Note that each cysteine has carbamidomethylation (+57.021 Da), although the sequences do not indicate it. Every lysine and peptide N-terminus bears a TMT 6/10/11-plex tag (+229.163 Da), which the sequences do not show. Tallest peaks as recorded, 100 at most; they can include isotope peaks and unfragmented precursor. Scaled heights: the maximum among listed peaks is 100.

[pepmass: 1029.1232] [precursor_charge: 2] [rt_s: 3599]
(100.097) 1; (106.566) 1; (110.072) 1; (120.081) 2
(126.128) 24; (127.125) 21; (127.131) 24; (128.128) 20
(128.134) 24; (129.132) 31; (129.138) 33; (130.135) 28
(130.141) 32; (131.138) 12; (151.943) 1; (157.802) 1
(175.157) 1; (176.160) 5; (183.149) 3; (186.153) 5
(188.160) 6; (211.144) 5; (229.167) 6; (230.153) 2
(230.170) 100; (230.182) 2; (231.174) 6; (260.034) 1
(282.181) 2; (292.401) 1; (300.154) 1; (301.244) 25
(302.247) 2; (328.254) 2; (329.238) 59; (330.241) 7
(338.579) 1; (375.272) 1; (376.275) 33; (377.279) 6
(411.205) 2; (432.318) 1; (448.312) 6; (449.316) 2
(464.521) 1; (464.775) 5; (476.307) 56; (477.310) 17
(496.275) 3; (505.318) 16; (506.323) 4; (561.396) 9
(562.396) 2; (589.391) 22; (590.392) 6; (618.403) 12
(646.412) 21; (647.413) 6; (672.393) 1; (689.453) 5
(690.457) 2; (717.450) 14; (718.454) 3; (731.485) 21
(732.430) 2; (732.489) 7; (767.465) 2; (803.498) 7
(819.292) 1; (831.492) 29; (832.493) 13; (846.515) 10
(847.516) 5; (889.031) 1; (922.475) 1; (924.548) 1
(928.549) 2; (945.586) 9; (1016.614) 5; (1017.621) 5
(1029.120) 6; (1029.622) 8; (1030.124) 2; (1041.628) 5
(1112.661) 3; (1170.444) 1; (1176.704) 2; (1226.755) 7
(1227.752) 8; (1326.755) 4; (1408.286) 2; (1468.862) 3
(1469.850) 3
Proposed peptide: VFIGANPLAVDLLEK (prob. 99%)
Mods: only the fixed ones; Calculated monoisotopic mass: 2056.2338 Da; Matched intensity: 93%; Bonds covered: 14 of 14; Order taken from the database: none
Fragment annotation:
120.081: imm. F
126.128: tag reporter
127.125: tag reporter
127.131: tag reporter
128.128: tag reporter
128.134: tag reporter
129.132: tag reporter
129.138: tag reporter
130.135: tag reporter
130.141: tag reporter
131.138: tag reporter
183.149: internal-PL-CO
211.144: internal-PL
230.170: intact tag
231.174: intact tag M+1
282.181: internal-PLA
301.244: a1
302.247: a1 M+1
329.238: b1
330.241: b1 M+1
376.275: y1
377.279: y1 M+1
448.312: a2
449.316: a2 M+1
476.307: b2
477.310: b2 M+1
496.275: internal-PLAVD
505.318: y2
506.323: y2 M+1
561.396: a3
562.396: a3 M+1
589.391: b3
590.392: b3 M+1
618.403: y3
646.412: b4
647.413: b4 M+1
689.453: a5
690.457: a5 M+1
717.450: b5
718.454: b5 M+1
731.485: y4
732.489: y4 M+1
803.498: a6
831.492: b6
832.493: b6 M+1
846.515: y5
847.516: y5 M+1
928.549: b7
945.586: y6
1016.614: y7
1017.621: y7 M+1
1029.120: precursor²⁺
1029.622: precursor²⁺ M+1
1030.124: precursor²⁺ M+2
1041.628: b8
1112.661: b9
1226.755: y9
1227.752: y9 M+1
1326.755: b11
1468.862: y12

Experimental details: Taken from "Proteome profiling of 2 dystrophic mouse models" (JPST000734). Organism(s): Mus musculus. Protease for the digest: trypsin. Instrument and fragmentation method: Q Exactive, HCD.